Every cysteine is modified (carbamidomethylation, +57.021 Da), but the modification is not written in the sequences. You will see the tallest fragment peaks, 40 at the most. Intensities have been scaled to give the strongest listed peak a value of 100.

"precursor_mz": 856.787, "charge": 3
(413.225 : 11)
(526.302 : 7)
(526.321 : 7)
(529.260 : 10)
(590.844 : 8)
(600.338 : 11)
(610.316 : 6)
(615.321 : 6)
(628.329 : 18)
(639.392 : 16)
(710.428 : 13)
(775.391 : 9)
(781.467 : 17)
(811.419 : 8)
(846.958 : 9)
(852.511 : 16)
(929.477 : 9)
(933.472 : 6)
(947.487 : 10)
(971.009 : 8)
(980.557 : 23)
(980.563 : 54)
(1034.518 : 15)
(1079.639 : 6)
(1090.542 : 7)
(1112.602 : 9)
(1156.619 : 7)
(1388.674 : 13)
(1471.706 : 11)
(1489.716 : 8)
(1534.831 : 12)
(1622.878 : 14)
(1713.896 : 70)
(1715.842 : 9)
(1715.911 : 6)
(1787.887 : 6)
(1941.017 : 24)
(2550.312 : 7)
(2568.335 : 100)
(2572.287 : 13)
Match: DKGDLVFTASPQETVGAAAALLHTR 99%
Modifications: none | Chemical formula: C112H182N32O37 | Calculated mass: 2567.3344 Da | Share of listed intensity explained: 69% | Backbone bonds with an ion: 15 of 24 | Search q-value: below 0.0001 | Protein match: CBS domain containing protein (CCNA_02709, A0A0H3CBA0) | Taxon: Caulobacter vibrioides | Residues whose order the peaks leave open: D1-L5, P11-E13, G16-A17, H23-R25
Peaks accounted for: 413.225 y(3), 526.302 y(4), 639.392 y(5), 710.428 y(6), 781.467 y(7), 852.511 y(8), 980.563 y(10), 1079.639 y(11), 590.844 y(12) 2+, 1534.831 y(15), 846.958 y(17) 2+, 1941.017 y(19), 971.009 y(19) 2+, 529.260 b(5), 628.329 b(6), 775.391 b(7), 947.487 b(9), 1034.518 b(10), 1388.674 b(13), 1489.716 b(14), 1787.887 b(18), 610.316 b(6)-H2O, 929.477 b(9)-H2O, 1471.706 b(14)-H2O, 600.338 a(6), 2568.335 parent

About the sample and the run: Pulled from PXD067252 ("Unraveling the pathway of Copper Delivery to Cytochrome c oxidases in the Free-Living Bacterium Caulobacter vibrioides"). The material is from Caulobacter vibrioides NA1000. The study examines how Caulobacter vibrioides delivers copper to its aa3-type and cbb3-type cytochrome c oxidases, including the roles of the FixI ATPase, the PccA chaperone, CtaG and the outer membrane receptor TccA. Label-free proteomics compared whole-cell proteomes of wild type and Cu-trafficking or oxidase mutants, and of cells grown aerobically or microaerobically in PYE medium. Experimental condition: strain: NA1000; material: whole cells. Protein cleavage by trypsin. Tandem mass spectra were obtained on timsTOF Pro.